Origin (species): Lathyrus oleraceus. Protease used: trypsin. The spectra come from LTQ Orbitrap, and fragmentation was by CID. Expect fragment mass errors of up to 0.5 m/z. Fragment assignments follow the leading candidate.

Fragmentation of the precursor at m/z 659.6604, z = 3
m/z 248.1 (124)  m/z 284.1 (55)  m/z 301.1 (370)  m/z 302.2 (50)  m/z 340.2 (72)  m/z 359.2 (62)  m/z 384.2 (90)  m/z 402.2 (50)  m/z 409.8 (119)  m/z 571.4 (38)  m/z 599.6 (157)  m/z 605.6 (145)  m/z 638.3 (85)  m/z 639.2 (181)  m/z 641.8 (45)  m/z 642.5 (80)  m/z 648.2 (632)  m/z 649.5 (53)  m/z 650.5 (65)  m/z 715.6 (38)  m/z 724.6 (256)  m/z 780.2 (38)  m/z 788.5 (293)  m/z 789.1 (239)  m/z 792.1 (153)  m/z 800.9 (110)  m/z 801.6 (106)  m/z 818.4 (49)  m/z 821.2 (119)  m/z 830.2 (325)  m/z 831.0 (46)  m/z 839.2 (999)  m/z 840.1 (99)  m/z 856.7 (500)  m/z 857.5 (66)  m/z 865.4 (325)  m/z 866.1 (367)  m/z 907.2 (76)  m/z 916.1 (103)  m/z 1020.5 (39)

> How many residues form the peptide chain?
Length: 18 residues.

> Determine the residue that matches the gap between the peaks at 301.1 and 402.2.
Observed 101.1, residue mass 101.0, matched to threonine (T).

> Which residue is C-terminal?
Lysine, K.

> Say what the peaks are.
248.1 → y2 +TK
648.2 → y5 +RDE
818.4 → y7 +AV
409.8 → y7^2
1020.5 → y9 +SD
638.3 → y12^2 +AAL
724.6 → y14^2 +GD
788.5 → y15^2 +K
839.2 → y16^2 +T
605.6 → y17^3 +H
301.1 → b2 +YH
402.2 → b3 +T
800.9 → b15^2
865.4 → b16^2 +E
916.1 → b17^2 +T
359.2 → y3-H2O
384.2 → b3-H2O
792.1 → b15-H2O^2
856.7 → b16-H2O^2

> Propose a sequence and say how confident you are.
{"YHTKGDAALSDAVRDETK": 0.99}

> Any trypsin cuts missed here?
2, on the C-terminal side of K4 and R14.